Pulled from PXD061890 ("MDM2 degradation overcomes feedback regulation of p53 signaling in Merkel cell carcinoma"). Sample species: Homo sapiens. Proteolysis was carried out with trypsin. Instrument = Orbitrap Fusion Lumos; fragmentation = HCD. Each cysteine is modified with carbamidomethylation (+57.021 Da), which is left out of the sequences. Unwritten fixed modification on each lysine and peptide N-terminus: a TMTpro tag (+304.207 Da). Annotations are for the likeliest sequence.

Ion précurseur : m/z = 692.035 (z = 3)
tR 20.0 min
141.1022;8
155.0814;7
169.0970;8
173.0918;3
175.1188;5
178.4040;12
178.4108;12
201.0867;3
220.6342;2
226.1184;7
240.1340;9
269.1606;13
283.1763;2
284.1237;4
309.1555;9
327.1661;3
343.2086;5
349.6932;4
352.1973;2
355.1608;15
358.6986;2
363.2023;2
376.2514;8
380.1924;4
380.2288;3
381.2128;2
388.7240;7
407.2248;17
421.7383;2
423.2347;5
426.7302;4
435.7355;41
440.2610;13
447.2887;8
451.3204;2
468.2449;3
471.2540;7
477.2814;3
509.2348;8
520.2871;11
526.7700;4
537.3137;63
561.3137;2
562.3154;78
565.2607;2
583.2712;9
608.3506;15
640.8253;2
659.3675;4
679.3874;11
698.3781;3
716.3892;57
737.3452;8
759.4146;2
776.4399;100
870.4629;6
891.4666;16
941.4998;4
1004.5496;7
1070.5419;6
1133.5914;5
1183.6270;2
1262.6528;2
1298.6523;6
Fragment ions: 175.1188 -> y1, 343.2086 -> y3, 440.2610 -> y4, 220.6342 -> y4(2+), 537.3137 -> y5, 269.1606 -> y5(2+), 608.3506 -> y6, 679.3874 -> y7, 776.4399 -> y8, 388.7240 -> y8(2+), 891.4666 -> y9, 1004.5496 -> y10, 1133.5914 -> y11, 376.2514 -> b1, 447.2887 -> b2, 562.3154 -> b3, 659.3675 -> b4, 716.3892 -> b5, 870.4629 -> b7, 941.4998 -> b8, 1070.5419 -> b9, 1183.6270 -> b10, 1298.6523 -> b11, 423.2347 -> y4-NH3, 520.2871 -> y5-NH3, 759.4146 -> y8-NH3, 698.3781 -> b5-H2O, 141.1022 -> internal PA-CO, 155.0814 -> internal PG, 169.0970 -> internal PA, 173.0918 -> internal AE-CO, 201.0867 -> internal AE, 226.1184 -> internal PGA, 240.1340 -> internal PAA, 284.1237 -> internal ADP, 309.1555 -> internal PGPG, 355.1608 -> internal PGAE, 363.2023 -> internal APPP, 380.1924 -> internal PGPGA, 468.2449 -> internal PGAEL, 509.2348 -> internal PGPGAE, 583.2712 -> internal PGAELD
Assignment: AADPGPGAELDPAAPPPAR (99%)
Elemental formula: C85[13C]7H145N23[15N]2O29
Calculated mass: 2073.0816 Da
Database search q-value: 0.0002
Protein: Protein phosphatase 1 regulatory subunit 12C (PPP1R12C, Q9BZL4)
Position in protein: 73-91
Measured neutral mass: 2073.083 Da
Order not fixed by the main ion series: P6-G7, P17-A18